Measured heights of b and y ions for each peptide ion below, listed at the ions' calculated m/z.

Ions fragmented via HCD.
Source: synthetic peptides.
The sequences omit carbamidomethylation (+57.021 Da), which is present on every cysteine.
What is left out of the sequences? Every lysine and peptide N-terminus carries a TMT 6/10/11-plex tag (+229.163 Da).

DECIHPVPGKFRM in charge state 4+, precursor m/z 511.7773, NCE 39
150.058	1	y1
306.159	2	y2
322.191	3	y6+++
345.197	20	b1
405.747	1	y4++
433.252	2	y9+++
434.257	4	y5++
442.710	15	b5++
474.240	33	b2
482.784	100	y6++
531.294	2	b10+++
532.318	12	y7++
540.771	3	b7++
580.844	48	y8++
634.270	82	b3
649.374	1	y9++
747.354	28	b4
867.507	1	y5
884.413	3	b5
964.560	20	y6
1063.628	1	y7
1160.681	2	y8

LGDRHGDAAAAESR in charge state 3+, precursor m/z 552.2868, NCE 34
175.119	11	y1
262.151	84	y2
336.206	15	b4++
343.254	3	b1
404.735	2	b5++
433.246	3	b6++
462.231	3	y4
490.759	83	b7++
492.728	12	y10++
515.303	18	b3
526.278	6	b8++
533.268	10	y5
561.796	11	b9++
570.779	25	y11++
597.315	17	b10++
604.305	5	y6
632.833	31	b11++
656.803	6	y13++
671.404	4	b4
675.342	40	y7
697.355	100	b12++
740.871	9	b13++
847.390	7	y9
984.449	6	y10

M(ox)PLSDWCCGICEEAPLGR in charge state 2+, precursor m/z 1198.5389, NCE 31
175.119	6	y1
232.140	4	y2
377.206	44	b1
442.277	36	y4
474.258	4	b2
513.314	42	y5
587.342	8	b3
642.357	20	y6
674.374	5	b4
771.400	9	y7
789.401	23	b5
931.430	23	y8
975.481	5	b6
1010.440	41	y17++
1044.514	5	y9
1101.536	22	y10
1135.511	7	b7
1261.566	23	y11
1295.542	5	b8
1352.563	5	b9
1421.597	28	y12
1465.648	6	b10
1607.676	100	y13
1722.703	19	y14
1809.735	17	y15

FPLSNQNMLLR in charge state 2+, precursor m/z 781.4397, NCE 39
175.119	39	y1
288.203	5	y2
377.239	74	b1
401.287	3	y3
474.291	5	b2
532.328	4	y4
587.375	17	b3
593.324	4	y10++
646.370	6	y5
674.407	9	b4
774.429	4	y6
788.450	9	b5
888.472	7	y7
916.509	6	b6
975.504	17	y8
1030.552	11	b7
1088.588	8	y9
1161.592	8	b8
1185.641	100	y10
1274.677	1	b9

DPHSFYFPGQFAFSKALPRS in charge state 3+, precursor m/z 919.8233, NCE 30
333.674	8	b4++
345.197	100	b1
359.204	8	y3
407.208	8	b5++
488.740	25	b6++
562.274	8	b7++
579.309	8	b3
666.341	8	b4
813.409	8	b5
817.964	50	y13++
891.499	50	y14++
973.030	17	y15++
976.473	17	b6
1046.564	8	y16++
1090.081	17	y17++
1123.541	17	b7
1200.133	8	b17++
1207.136	58	y19++
1634.922	17	y13

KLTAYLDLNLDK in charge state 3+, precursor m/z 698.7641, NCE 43
294.218	18	b1++
350.760	18	b2++
376.276	95	y1
401.284	59	b3++
436.802	61	b4++
491.303	36	y2
518.334	43	b5++
574.876	15	b6++
587.428	15	b1
604.387	19	y3
632.389	100	b7++
688.931	4	b8++
700.512	7	b2
718.430	19	y4
745.953	3	b9++
801.560	10	b3
831.514	11	y5
872.597	10	b4
946.541	7	y6
1035.660	5	b5
1059.625	2	y7
1263.771	6	b7

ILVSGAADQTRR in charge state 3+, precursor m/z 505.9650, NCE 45
166.114	2	y2++
175.119	69	y1
216.638	3	y3++
280.667	26	y4++
331.220	3	y2
338.180	3	y5++
343.254	78	b1
373.699	2	y6++
409.217	2	y7++
432.268	3	y3
437.728	2	y8++
456.338	100	b2
481.244	5	y9++
530.778	5	y10++
555.407	32	b3
560.326	7	y4
587.320	5	y11++
642.439	16	b4
675.353	2	y5
699.460	31	b5
746.390	1	y6
770.497	8	b6
874.449	2	y8
956.561	4	b8
961.481	4	y9
1060.549	1	y10

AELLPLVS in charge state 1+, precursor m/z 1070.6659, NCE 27
301.207	2	b1
415.255	4	y4
430.250	8	b2
528.339	1	y5
543.334	25	b3
656.418	100	b4
753.471	3	b5
866.555	14	b6
965.623	28	b7

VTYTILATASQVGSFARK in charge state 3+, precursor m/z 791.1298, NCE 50
329.239	62	b1
376.276	50	y1
430.286	58	b2
532.377	3	y2
593.350	49	b3
603.414	2	y3
694.397	100	b4
750.482	3	y4
807.481	51	b5
837.514	5	y5
894.536	10	y6
920.565	13	b6
991.603	6	b7
993.604	6	y7
1121.663	4	y8
1208.695	7	y9
1279.732	4	y10
1380.780	3	y11
1451.817	4	y12
1564.901	3	y13